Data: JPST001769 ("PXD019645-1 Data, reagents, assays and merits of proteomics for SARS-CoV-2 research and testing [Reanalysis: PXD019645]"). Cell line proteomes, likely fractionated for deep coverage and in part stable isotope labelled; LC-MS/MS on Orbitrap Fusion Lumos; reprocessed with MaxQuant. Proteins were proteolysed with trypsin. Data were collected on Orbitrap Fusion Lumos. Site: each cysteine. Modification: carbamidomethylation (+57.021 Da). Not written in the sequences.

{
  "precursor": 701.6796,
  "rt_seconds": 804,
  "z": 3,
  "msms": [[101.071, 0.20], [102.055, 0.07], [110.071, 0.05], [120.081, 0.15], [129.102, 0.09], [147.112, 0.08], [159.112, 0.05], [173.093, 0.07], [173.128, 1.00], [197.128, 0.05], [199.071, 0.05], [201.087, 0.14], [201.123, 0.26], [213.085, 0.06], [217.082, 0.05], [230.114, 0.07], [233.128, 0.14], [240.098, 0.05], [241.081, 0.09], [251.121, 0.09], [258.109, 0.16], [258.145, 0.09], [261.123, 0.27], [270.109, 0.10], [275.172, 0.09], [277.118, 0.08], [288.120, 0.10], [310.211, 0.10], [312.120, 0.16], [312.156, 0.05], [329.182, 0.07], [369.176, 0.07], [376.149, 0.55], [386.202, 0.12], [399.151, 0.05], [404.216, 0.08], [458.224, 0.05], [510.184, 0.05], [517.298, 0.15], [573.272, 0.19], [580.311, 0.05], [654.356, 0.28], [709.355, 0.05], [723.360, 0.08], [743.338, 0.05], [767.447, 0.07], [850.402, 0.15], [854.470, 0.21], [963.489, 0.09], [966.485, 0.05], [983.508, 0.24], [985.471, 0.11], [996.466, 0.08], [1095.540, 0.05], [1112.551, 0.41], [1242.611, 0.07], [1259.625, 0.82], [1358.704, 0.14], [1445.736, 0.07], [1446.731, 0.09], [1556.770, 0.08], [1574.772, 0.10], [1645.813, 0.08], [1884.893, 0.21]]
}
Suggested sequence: SLQEAESVFEESLHLEQK, 0.99
Modified residues: none; Calculated monoisotopic mass: 2102.0168 Da; Precursor mass error: +0.1 ppm; Share of listed intensity explained: 74%; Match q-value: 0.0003
What each peak is: {"101.071": "Q immonium", "102.055": "E immonium", "110.071": "H immonium", "120.081": "F immonium", "129.102": "y1-H2O", "147.112": "y1", "173.093": "int. EA-CO", "173.128": "a2", "199.071": "int. ES-H2O", "201.087": "int. EA", "201.123": "b2", "217.082": "int. ES", "230.114": "int. QE-CO", "240.098": "int. QE-H2O", "258.109": "int. QE", "258.145": "y2-NH3", "270.109": "int. AES-H2O", "275.172": "y2", "277.118": "int. FE", "288.120": "int. AES", "312.156": "b3-NH3", "329.182": "b3", "386.202": "y3-H2O", "404.216": "y3", "458.224": "b4", "517.298": "y4", "654.356": "y5", "723.360": "y12^2+", "767.447": "y6", "850.402": "b15^2+", "854.470": "y7", "966.485": "y8-NH3", "983.508": "y8", "1095.540": "y9-NH3", "1112.551": "y9", "1242.611": "y10-NH3", "1259.625": "y10", "1358.704": "y11", "1445.736": "y12", "1446.731": "y12 13C", "1556.770": "y13-H2O", "1574.772": "y13", "1645.813": "y14", "1884.893": "y16-H2O"}